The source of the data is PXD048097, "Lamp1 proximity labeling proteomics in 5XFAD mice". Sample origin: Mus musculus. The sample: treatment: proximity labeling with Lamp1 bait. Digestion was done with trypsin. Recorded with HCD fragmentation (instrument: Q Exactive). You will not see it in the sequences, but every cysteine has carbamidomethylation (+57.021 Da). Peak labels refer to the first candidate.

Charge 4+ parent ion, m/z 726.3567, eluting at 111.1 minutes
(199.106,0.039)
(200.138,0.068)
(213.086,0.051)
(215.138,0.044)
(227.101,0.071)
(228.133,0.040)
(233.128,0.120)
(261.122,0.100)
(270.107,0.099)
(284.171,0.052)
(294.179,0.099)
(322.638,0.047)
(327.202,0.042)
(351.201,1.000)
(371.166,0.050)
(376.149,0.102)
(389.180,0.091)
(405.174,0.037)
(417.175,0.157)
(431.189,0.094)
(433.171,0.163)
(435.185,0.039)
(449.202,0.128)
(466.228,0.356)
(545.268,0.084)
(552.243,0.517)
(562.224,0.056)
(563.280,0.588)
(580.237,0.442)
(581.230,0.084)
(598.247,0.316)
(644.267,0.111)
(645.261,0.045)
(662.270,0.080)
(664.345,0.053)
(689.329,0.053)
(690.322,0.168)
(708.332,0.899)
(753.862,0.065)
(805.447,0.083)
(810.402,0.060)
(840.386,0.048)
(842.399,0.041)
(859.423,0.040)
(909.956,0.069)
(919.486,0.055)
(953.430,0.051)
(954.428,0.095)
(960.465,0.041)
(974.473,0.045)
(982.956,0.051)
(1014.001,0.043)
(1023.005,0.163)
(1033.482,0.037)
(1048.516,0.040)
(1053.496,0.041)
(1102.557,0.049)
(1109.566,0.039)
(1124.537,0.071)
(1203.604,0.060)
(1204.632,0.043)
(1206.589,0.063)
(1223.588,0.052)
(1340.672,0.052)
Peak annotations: 284.171 y2 +HK; 1102.557 y9; 1203.604 y10 +T; 1340.672 y11 +H; 859.423 y14²⁺ +TLY; 909.956 y15²⁺ +T; 1023.005 y17²⁺ +PE; 662.270 b6; 974.473 b17²⁺; 810.402 y7-NH3; 1014.001 y17-H2O²⁺; 644.267 b6-H2O; 645.261 b6-NH3; 840.386 b8-H2O
ID: QDIM[+15.9949]GTPVPETTLYHTFQQSSLQHK 90%
PTMs: oxidation on M4; Monoisotopic mass: 2901.3967 Da; Matched intensity: 11%; Protein's organism: Mus musculus; Precursor neutral mass: 2901.398 Da; Order not shown by the fragments: Q1-T6, P7-V8, P9-E10, T12-Y14, Q18-Q23, H24-K25